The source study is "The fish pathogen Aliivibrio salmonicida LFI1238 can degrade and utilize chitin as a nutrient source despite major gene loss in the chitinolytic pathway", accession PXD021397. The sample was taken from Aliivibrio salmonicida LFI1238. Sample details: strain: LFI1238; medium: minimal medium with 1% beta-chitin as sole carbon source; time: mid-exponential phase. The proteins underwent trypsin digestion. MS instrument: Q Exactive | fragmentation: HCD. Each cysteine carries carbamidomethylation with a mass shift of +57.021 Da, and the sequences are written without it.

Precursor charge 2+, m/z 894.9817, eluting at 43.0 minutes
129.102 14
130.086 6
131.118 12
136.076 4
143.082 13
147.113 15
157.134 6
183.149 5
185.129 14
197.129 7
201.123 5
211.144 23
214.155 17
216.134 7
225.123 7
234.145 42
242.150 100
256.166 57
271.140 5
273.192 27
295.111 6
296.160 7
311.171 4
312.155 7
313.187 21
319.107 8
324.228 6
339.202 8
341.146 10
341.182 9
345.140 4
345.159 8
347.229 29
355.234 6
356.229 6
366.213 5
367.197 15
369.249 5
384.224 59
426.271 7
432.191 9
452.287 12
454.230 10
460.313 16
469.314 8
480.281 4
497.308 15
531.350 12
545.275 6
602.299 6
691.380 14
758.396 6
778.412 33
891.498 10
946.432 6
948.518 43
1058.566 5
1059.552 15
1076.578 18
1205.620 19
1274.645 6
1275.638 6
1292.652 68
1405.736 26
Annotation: 129.102: y1-H2O | 130.086: y1-NH3 | 143.082: b2 | 147.113: y1 | 157.134: int AL-CO | 185.129: int AL | 201.123: int IS | 214.155: int LQ-CO | 216.134: y2-H2O | 234.145: y2 | 242.150: int LQ | 256.166: b3 | 313.187: int ALQ | 319.107: int SCA | 345.140: int SEQ | 345.159: int CAL | 347.229: y3 | 355.234: int LQI | 356.229: a4 | 366.213: b4-H2O | 367.197: b4-NH3 | 384.224: b4 | 426.271: int ALQI | 432.191: int LSCA | 460.313: y4 | 469.314: a5 | 480.281: b5-NH3 | 497.308: b5 | 531.350: y5 | 691.380: y6 | 758.396: y14-H2O^2+ | 778.412: y7 | 891.498: y8 | 948.518: y9 | 1058.566: y10-H2O | 1059.552: y10-NH3 | 1076.578: y10 | 1205.620: y11 | 1274.645: y12-H2O | 1275.638: y12-H2O iso1 | 1292.652: y12 | 1405.736: y13
Matches:
1. AALQISEQGLSCALLSK - 0.99
Mods: only the fixed ones | Theoretical neutral mass: 1787.9451 Da | Share of listed intensity explained: 81% | Cleavages seen: 15 of 16 | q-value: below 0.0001 | Protein match: Succinate dehydrogenase flavoprotein subunit (sdhA, B6EHV2) | Precursor neutral mass: 1787.949 Da